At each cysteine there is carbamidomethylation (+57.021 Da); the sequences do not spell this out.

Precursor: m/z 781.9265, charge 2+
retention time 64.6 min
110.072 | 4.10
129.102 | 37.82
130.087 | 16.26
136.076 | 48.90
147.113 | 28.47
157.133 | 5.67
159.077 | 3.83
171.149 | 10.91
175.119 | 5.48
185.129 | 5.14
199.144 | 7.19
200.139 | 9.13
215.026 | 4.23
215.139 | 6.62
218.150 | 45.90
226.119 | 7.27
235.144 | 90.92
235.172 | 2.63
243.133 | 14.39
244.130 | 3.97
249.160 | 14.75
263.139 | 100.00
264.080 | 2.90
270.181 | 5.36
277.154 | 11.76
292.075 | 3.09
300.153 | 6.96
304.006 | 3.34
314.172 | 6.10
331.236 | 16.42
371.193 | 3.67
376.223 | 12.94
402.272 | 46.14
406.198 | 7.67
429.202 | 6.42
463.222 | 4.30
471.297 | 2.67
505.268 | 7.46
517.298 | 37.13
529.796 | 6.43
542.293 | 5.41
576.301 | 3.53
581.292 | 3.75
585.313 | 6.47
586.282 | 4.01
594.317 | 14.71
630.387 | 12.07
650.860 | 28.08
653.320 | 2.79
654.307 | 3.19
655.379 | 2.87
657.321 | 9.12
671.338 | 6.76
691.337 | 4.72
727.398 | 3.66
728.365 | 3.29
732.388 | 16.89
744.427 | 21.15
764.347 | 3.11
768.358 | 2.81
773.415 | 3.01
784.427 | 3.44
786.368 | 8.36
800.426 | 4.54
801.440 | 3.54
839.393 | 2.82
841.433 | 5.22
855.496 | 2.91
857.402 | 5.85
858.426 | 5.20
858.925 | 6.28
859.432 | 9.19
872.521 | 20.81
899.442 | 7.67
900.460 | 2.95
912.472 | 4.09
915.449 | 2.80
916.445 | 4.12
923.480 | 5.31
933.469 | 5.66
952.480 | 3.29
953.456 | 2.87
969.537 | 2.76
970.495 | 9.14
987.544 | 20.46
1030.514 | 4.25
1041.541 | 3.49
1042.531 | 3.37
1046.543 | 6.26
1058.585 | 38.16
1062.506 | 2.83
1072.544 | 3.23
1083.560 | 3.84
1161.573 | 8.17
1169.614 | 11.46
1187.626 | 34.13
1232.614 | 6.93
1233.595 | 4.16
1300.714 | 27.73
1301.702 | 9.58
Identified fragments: y1 +K 147.11; y2 +A 218.15; y3 +L 331.24; y4 +A 402.27; y5 +N[Deamidated] 517.30; y6 +L 630.39; y7 +N 744.43; y8 +K 872.52; y9 +D 987.54; y10 +A 1058.59; y10(2+) 529.80; y11 +E 1187.63; y11(2+) 594.32; y12 +I 1300.71; y12(2+) 650.86; y13(2+) +Y 732.39; b2 +VY 263.14; b3 +I 376.22; b4 +E 505.27; b5 +A 576.30; b6 +D 691.34; b8 +KN 933.47; b9 +L 1046.54; b10 +N[Deamidated] 1161.57; b10(2+) 581.29; b11 +A 1232.61; y1-H2O 129.10; y1-NH3 130.09; y2-H2O 200.14; y7-NH3 727.40; y8-NH3 855.50; y9-H2O 969.54; y11-H2O 1169.61; y11-H2O(2+) 585.31; b8-H2O 915.45; b8-NH3 916.45; a2 235.14; p-NH3(2+) 773.42; int(AL-CO) 157.13; int(AL) 185.13; int(IE-CO) 215.14; int(IE) 243.13; int(DK) 244.13; int(YI-CO) 249.16; int(YI) 277.15; int(LN[Deamidated]A) 300.15; int(IEA) 314.17; int(N[Deamidated]ALA) 371.19; int(YIE) 406.20; Y immonium 136.08
Rank 1: VYIEADKNLN[Deamidated]ALAK
Confidence: 99%
PTMs: deamidation on N10
Monoisotopic mass: 1561.8352 Da
Precursor error: +2.1 ppm
Share of listed intensity explained: 79%
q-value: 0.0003
Precursor neutral mass: 1561.838 Da

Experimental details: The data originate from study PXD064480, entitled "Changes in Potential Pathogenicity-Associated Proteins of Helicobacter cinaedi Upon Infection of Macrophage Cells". Sample species: Helicobacter cinaedi CCUG 18818 = ATCC BAA-847. Conditions of this sample: strain: ATCC BAA-847. The protease here was trypsin. The measurements were made on Q Exactive HF.